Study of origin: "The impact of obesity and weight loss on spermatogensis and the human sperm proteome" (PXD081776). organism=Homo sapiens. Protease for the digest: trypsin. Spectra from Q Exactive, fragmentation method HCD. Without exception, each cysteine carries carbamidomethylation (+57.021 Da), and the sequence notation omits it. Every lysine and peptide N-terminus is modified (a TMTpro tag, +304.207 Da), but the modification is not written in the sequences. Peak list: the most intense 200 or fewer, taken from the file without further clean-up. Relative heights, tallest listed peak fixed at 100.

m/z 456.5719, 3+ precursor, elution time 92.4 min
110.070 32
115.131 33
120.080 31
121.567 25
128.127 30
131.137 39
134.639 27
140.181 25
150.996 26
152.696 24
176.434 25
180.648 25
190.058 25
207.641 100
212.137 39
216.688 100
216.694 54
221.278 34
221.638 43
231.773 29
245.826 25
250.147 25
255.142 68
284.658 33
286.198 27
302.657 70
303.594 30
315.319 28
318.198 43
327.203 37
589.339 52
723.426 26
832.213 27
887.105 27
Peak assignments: 110.07 = Imm-H; 120.08 = Imm-F; 128.13 = reporter; 131.14 = reporter; 221.64 = b1^2; 250.15 = b2^2; 255.14 = y2-17; 284.66 = b3-98^2; 589.34 = y5
Peptide candidates:
  HGS(+79.97)LGFLPR, 0.99
Chemical formula: C53[13C]7H96N15[15N]2O17P | Matched intensity: 27% | Bond coverage: 3 of 8 | Protein: Large ribosomal subunit protein uL3 (RPL3, P39023) | Organism: Homo sapiens | Neutral mass: 1366.694 Da | Order not fixed by the main ion series: S3-L4, G5-R9